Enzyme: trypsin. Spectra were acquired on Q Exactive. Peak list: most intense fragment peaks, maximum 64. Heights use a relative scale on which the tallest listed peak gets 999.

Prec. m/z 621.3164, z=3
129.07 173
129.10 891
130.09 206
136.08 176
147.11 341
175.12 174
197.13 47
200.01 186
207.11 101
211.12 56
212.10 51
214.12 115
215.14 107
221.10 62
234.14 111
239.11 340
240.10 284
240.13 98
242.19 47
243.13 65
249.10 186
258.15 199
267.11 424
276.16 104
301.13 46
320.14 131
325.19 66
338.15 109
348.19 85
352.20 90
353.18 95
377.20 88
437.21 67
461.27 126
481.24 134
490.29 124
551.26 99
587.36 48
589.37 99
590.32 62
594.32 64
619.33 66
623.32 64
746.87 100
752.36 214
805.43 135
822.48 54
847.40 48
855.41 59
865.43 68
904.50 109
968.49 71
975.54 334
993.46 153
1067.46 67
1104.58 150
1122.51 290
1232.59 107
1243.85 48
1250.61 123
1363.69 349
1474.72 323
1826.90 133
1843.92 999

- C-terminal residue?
  Lysine (K)

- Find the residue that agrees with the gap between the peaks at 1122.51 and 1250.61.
  Gap of 128.10 observed, consistent with residue mass 128.09 for lysine (K).

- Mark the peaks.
  m/z 147.11: y1 +K
m/z 234.14: y2 +S
m/z 348.19: y3 +N
m/z 461.27: y4 +L
m/z 589.37: y5 +K
m/z 993.46: y8 +EC[Carbamidomethyl]D
m/z 1122.51: y9 +E
m/z 1250.61: y10 +K
m/z 1363.69: y11 +L
m/z 746.87: y12++ +E
m/z 129.10: y1-H2O
m/z 130.09: y1-NH3
m/z 847.40: y7-NH3
m/z 1232.59: y10-H2O
m/z 1474.72: y12-H2O
m/z 239.11: b2-H2O
m/z 240.10: b2-NH3
m/z 352.20: b3-H2O
m/z 353.18: b3-NH3
m/z 481.24: b4-H2O
m/z 594.32: b5-H2O

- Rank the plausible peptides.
  QQIELKEEC[Carbamidomethyl]DKLNSK (99%)
Looks chimeric with: HEAVSVELTEK, 2+, precursor 621.32. Ions: b2 267.11, y2 276.16, b3 338.15, y3 377.20, b4 437.21, y4 490.29, y5 619.33, b6 623.32, y7 805.43, y8 904.50, y9 975.54, y10 1104.58